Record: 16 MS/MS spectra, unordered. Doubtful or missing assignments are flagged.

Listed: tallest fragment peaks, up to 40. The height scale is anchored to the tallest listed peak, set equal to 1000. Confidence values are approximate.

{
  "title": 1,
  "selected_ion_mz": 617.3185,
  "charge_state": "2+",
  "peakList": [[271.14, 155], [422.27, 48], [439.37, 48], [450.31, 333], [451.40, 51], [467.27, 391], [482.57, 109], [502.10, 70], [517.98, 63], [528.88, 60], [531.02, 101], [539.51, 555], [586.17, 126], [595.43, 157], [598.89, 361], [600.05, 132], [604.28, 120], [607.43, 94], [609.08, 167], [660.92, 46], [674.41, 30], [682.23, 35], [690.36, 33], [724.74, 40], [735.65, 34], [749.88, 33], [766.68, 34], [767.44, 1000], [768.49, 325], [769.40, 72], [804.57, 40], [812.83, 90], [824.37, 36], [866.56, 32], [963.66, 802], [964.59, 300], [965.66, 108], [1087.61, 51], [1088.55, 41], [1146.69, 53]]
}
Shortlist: {"VGNPVPC[Carbamidomethyl]SYIK": 0.90}
Peak labels: 271.14 = b3 | 439.37 = a5 | 450.31 = b5-NH3 | 451.40 = b5-NH3 M+1 | 467.27 = b5 | 482.57 = y8++ | 539.51 = y9++ | 767.44 = y6 | 768.49 = y6 M+1 | 866.56 = y7 | 963.66 = y8 | 964.59 = y8 M+1 | 1087.61 = b10 | 1088.55 = b10 M+1

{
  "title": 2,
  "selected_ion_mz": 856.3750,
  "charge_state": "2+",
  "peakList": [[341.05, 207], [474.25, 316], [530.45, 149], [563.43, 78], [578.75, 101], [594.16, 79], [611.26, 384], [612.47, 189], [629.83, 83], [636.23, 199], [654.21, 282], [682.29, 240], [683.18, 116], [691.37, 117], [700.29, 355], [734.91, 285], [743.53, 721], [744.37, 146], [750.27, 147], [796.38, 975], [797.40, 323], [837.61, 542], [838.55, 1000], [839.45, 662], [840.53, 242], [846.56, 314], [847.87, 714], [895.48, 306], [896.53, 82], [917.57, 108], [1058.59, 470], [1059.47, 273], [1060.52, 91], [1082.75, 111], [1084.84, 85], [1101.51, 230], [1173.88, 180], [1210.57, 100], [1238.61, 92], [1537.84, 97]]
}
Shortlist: unidentified

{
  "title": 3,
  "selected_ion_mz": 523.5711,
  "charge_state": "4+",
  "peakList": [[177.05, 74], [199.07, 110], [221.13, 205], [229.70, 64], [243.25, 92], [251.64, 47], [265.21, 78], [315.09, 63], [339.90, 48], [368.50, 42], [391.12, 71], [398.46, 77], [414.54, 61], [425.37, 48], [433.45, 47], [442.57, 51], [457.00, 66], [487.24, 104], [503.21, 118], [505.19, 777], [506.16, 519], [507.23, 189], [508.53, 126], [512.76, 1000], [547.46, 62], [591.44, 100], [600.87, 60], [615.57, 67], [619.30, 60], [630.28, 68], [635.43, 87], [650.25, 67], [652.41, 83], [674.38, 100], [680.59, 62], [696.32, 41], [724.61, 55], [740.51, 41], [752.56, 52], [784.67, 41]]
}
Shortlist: no confident match

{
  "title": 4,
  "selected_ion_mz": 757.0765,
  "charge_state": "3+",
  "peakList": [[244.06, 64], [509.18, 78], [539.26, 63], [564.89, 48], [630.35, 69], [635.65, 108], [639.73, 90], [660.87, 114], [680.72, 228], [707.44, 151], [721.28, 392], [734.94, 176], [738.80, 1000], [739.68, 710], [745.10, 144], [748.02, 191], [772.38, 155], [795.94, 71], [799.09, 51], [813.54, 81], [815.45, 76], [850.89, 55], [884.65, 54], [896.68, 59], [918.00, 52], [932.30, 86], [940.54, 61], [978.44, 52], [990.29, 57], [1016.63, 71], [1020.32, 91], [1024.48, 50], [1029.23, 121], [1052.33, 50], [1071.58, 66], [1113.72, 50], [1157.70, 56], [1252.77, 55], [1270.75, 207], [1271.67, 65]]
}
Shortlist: unassigned

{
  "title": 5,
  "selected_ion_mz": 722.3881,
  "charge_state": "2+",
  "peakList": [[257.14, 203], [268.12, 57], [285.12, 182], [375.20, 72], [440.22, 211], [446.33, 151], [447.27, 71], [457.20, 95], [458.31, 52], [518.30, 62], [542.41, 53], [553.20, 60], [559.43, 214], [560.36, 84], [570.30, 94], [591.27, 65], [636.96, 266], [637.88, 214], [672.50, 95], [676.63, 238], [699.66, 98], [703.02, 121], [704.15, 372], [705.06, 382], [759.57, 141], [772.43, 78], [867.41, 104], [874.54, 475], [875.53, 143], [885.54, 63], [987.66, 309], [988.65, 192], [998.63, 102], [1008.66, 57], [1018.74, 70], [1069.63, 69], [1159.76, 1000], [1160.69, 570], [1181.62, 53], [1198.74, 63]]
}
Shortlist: {"LDLDIDGAANSLVK": 0.90}
Peak labels: 440.22 = b4-NH3 | 446.33 = y4 | 457.20 = b4 | 570.30 = b5 | 759.57 = y8 | 874.54 = y9 | 875.53 = y9 M+1 | 987.66 = y10 | 988.65 = y10 M+1 | 998.63 = b10 | 1181.62 = b12-NH3

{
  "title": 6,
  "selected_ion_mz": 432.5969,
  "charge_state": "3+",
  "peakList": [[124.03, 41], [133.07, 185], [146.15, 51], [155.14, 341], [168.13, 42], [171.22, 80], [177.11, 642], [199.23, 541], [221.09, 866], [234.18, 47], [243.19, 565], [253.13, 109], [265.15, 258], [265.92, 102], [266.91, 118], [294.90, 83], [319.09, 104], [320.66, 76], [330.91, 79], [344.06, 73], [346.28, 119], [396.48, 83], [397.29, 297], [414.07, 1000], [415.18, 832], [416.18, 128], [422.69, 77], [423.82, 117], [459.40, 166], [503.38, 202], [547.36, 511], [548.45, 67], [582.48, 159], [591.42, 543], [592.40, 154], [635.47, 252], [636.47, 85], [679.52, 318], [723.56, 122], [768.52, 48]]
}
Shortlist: not identified

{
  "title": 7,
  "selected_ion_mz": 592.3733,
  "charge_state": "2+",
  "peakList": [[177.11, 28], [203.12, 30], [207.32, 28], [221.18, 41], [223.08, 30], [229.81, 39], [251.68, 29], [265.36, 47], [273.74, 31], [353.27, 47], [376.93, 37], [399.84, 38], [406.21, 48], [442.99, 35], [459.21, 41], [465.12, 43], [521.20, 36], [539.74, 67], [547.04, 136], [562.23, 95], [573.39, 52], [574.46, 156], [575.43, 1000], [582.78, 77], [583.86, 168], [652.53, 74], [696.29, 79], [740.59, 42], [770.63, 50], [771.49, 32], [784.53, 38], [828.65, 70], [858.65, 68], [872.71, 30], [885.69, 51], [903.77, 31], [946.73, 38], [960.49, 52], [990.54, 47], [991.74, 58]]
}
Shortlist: unidentified

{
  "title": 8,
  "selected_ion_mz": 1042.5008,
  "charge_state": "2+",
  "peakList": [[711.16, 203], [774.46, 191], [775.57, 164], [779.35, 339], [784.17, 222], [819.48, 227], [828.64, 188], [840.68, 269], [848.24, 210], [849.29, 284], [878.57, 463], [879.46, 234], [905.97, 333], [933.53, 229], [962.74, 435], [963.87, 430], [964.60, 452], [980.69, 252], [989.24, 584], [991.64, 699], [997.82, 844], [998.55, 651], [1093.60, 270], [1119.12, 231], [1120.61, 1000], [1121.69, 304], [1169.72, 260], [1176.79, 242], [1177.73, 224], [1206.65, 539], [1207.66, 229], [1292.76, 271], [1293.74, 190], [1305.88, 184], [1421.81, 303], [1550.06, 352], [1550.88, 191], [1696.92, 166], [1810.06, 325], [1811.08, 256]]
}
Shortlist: not identified

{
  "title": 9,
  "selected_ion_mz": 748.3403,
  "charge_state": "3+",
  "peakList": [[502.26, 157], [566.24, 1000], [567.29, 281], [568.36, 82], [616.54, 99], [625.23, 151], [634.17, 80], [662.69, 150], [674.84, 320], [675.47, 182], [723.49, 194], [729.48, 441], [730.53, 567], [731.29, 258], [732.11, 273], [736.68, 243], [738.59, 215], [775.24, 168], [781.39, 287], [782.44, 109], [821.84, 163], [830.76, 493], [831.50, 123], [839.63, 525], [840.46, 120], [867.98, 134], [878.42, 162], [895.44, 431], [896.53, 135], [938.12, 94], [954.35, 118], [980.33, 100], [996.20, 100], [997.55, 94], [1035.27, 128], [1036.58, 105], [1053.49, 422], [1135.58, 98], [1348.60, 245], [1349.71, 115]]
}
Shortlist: {"DATYDVDDVLDEFEIEAQR": 0.40, "another sequence or form": 0.60}
Peak labels: 566.24 = b5 | 567.29 = b5 M+1 | 616.54 = y5 or y10-H2O++ | 625.23 = y10++ | 674.84 = y11++ | 723.49 = y12-H2O++ | 839.63 = y14++ | 895.44 = b8 | 896.53 = b8 M+1 | 1035.27 = b18++ | 1348.60 = y11 | 1349.71 = y11 M+1

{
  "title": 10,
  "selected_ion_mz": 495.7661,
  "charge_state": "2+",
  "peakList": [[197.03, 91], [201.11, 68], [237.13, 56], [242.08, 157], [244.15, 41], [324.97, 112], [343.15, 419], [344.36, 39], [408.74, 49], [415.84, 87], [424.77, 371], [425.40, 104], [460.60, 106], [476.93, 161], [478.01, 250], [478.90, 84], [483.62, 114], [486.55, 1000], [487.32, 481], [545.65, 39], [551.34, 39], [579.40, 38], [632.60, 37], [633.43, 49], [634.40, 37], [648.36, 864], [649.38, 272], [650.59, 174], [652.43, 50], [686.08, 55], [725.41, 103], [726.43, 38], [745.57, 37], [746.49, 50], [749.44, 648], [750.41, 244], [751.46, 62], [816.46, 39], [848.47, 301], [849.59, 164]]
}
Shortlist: {"AAVTPAFADK": 0.85, "another sequence or form": 0.15}
Peak labels: 242.08 = b3 | 244.15 = y2-H2O | 324.97 = y6++ | 343.15 = b4 | 415.84 = y8-H2O++ | 424.77 = y8++ | 460.60 = y9++ | 486.55 = p-H2O++ | 551.34 = y5 | 648.36 = y6 | 649.38 = y6 M+1 | 749.44 = y7 | 750.41 = y7 M+1 | 816.46 = a9 | 848.47 = y8 | 849.59 = y8 M+1

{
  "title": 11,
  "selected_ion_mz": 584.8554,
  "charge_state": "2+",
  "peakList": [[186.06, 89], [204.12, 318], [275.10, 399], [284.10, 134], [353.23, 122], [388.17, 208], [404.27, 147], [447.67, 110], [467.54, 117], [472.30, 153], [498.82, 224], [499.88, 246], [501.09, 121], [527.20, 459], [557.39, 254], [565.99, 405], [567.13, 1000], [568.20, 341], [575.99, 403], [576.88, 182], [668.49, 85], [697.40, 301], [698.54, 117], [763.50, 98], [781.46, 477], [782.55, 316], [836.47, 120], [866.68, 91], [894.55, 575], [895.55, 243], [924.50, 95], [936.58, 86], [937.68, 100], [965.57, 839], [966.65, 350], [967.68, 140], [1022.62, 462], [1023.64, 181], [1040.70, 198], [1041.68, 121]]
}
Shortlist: {"DTVRPVILAGK": 0.95}
Peak labels: 186.06 = y2-H2O | 204.12 = y2 | 275.10 = y3 | 388.17 = y4 | 472.30 = b4 | 527.20 = y10++ | 575.99 = p-H2O++ | 668.49 = b6 | 697.40 = y7 | 698.54 = y7 M+1 | 763.50 = b7-H2O | 781.46 = b7 | 836.47 = y8-NH3 | 894.55 = b8 | 895.55 = b8 M+1 | 965.57 = b9 | 966.65 = b9 M+1 | 1022.62 = b10 | 1023.64 = b10 M+1

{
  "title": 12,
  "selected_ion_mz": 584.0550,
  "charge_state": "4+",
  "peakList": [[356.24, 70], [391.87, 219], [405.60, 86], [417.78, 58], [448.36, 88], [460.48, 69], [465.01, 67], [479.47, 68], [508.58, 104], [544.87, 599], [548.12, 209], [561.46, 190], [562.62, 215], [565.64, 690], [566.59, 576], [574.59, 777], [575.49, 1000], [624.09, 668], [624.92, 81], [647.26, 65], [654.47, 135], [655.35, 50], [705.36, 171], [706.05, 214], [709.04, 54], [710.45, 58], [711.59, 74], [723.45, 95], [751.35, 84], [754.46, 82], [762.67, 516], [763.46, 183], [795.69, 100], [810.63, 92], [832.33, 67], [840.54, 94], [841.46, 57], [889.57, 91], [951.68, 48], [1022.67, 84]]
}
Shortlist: {"GRDILVGVNYASGAAGIRDESGR": 0.90}
Peak labels: 356.24 = b7++ | 448.36 = y4 | 544.87 = y11++ | 624.09 = y13++ | 654.47 = b6 | 655.35 = b6 M+1 | 705.36 = y14++ | 711.59 = b7 | 751.35 = b16++ | 762.67 = y15++ | 810.63 = b8 | 840.54 = y17++ | 889.57 = y8

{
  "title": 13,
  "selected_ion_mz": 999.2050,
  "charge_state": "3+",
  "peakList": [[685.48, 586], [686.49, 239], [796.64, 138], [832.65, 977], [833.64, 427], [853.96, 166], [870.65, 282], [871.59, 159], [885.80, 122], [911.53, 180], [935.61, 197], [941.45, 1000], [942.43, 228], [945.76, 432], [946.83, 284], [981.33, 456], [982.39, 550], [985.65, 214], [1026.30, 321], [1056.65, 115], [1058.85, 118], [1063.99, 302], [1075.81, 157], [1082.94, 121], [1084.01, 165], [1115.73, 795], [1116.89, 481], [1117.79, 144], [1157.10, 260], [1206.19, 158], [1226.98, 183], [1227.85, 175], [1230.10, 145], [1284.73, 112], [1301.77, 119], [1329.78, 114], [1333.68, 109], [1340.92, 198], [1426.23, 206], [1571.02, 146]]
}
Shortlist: {"QVVALC[Carbamidomethyl]QAPFLLDDPNVGLLFPADAIAK": 0.90}
Peak labels: 685.48 = y7 | 686.49 = y7 M+1 | 832.65 = y8 | 833.64 = y8 M+1 | 870.65 = b8 | 871.59 = b8 M+1 | 941.45 = b17++ or y18++ | 945.76 = y9 | 946.83 = y9 M+1 | 1026.30 = b19++ | 1058.85 = y10 | 1063.99 = y20++ | 1082.94 = b20++ | 1115.73 = y11 | 1116.89 = y11 M+1 | 1333.68 = b25++ | 1340.92 = b12 | 1571.02 = b14

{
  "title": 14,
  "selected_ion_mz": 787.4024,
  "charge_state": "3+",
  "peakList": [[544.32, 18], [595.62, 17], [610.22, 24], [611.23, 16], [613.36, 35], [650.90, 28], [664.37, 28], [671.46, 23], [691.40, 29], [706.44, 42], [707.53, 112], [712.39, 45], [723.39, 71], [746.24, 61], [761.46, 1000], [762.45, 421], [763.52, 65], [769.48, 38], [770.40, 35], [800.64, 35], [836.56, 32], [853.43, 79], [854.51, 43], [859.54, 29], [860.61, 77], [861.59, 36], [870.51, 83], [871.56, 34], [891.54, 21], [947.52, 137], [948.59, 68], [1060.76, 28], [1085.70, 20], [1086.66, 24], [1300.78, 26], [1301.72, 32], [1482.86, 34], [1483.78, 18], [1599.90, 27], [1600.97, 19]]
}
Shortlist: {"SFFNNLFSQSQLSVPEFLQK": 0.90}
Peak labels: 610.22 = b5 | 650.90 = b11++ | 664.37 = y5 | 706.44 = b6-NH3 | 707.53 = b12++ | 723.39 = b6 | 761.46 = y6 | 762.45 = y6 M+1 | 800.64 = b14++ | 853.43 = b7-NH3 | 854.51 = b7-NH3 M+1 | 860.61 = y7 | 861.59 = y7 M+1 | 870.51 = b7 | 871.56 = b7 M+1 | 947.52 = y8 | 948.59 = y8 M+1 | 1060.76 = y9 | 1300.78 = b11 | 1599.90 = b14 | 1600.97 = b14 M+1

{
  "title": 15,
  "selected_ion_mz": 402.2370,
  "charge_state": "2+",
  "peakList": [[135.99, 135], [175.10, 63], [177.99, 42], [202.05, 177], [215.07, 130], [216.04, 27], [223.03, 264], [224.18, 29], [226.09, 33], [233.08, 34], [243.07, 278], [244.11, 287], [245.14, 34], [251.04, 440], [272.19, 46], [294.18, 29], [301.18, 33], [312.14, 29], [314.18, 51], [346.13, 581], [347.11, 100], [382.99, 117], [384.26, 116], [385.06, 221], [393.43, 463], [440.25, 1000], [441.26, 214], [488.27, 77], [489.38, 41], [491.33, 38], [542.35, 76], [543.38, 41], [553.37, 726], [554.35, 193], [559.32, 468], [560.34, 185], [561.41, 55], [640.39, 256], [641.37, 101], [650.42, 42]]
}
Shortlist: {"YSIPVPK": 0.80, "another sequence or form": 0.20}
Peak labels: 223.03 = a2 | 226.09 = y2-H2O | 233.08 = b2-H2O | 244.11 = y2 | 251.04 = b2 | 346.13 = b3-H2O | 393.43 = p-H2O++ | 440.25 = y4 | 441.26 = y4 M+1 | 542.35 = b5-H2O | 553.37 = y5 | 554.35 = y5 M+1 | 640.39 = y6 | 641.37 = y6 M+1

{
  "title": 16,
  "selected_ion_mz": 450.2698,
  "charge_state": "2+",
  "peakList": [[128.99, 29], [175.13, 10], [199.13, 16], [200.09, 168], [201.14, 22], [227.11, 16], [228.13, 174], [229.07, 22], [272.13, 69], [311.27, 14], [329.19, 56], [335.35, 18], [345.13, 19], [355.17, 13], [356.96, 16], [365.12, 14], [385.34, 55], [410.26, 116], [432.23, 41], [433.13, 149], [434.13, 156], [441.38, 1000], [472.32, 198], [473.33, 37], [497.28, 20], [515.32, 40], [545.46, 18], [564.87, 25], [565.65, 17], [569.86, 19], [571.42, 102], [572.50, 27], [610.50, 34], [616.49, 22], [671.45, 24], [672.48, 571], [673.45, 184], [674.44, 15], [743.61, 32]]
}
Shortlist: no confident match

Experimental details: The sample was obtained from Populus tremula x Populus alba. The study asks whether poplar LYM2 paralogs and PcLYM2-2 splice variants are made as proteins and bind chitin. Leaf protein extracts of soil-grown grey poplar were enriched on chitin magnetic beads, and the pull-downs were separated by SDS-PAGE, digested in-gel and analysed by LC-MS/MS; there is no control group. Digestion protease: trypsin. Note that the instrument was LTQ Orbitrap Velos. Fragment m/z values are accurate only to about 0.5.